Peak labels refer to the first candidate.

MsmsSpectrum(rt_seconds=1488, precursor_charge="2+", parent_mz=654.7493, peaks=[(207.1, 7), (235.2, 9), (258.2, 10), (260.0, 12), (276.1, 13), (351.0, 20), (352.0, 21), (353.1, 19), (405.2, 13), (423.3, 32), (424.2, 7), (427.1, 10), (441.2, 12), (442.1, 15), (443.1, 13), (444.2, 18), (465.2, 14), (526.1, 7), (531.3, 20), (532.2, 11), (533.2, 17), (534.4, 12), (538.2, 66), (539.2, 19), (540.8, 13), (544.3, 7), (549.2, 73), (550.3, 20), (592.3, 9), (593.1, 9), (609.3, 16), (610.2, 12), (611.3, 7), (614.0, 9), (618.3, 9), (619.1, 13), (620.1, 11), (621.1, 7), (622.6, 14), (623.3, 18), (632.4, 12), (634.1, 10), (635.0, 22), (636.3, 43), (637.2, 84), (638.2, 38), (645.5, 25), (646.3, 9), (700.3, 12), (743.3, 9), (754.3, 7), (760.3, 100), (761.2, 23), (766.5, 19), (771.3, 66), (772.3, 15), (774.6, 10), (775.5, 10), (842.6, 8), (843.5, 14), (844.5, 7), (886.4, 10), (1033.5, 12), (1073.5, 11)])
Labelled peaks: 423.3: y3 +FEK, 538.2: y4 +D, 609.3: y5 +A, 760.3: y6 +C[Trioxidation], 1033.5: y8 +C[Carbamidomethyl]I, 549.2: b4, 700.3: b5 +C[Trioxidation], 771.3: b6 +A, 886.4: b7 +D, 405.2: y3-H2O, 592.3: y5-NH3, 531.3: b4-H2O, 754.3: b6-NH3, 258.2: y2-H2O or b2-H2O, 276.1: b2 or y2, 743.3: y6-NH3 or a6, 424.2: y3 isotope, 539.2: y4 isotope, 550.3: b4 isotope, 761.2: y6 isotope, 772.3: b6 isotope
Call: QM[Oxidation]C[Carbamidomethyl]IC[Trioxidation]ADFEK
Certainty: 0.90
Modifications: oxidation on M2, carbamidomethylation on C3 and trioxidation on C5
Monoisotopic mass: 1307.4832 Da
Protein: Aspartate--tRNA ligase, cytoplasmic (DARS1, P14868)
Organism: Homo sapiens
Observed mass: 1307.484 Da
Order not fixed by the main ion series: Q1-M2, C3-I4, F8-K10

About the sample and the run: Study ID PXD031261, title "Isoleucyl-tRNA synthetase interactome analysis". This sample is of Homo sapiens origin. Recorded for this sample: strain: HEK293T; material: cells; extract: anti-Flag affinity purification eluate, in-gel tryptic digest. Digestion: trypsin. Mass spectrometer Orbitrap Fusion Lumos, fragmentation CID. Fragment tolerance: 0.5 m/z.